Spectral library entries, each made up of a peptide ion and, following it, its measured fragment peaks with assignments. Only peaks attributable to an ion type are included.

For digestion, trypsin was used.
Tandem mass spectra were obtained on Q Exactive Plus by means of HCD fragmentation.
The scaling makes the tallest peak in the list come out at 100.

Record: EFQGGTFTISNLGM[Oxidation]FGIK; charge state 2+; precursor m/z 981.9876
101.071 = 76 "imm. Q"; 102.055 = 21 "a1"; 104.053 = 23 "imm. M"; 120.081 = 100 "imm. F"; 129.102 = 79 "y1-H2O"; 130.086 = 26 "y1-NH3"; 147.112 = 51 "y1"; 216.097 = 16 "int. GGT"
249.123 = 54 "a2"; 259.106 = 30 "b2-H2O"; 315.165 = 29 "int. ISN"; 317.217 = 30 "y3"; 332.160 = 39 "int. TFT-H2O"; 350.169 = 30 "int. TFT"; 387.165 = 28 "b3-H2O"; 405.176 = 16 "b3"
444.188 = 16 "b4-H2O"; 668.342 = 37 "y6"; 781.422 = 18 "y7"; 895.471 = 18 "y8"; 1095.576 = 36 "y10"; 1196.613 = 42 "y11"; 1343.681 = 37 "y12"
Match confidence: 0.99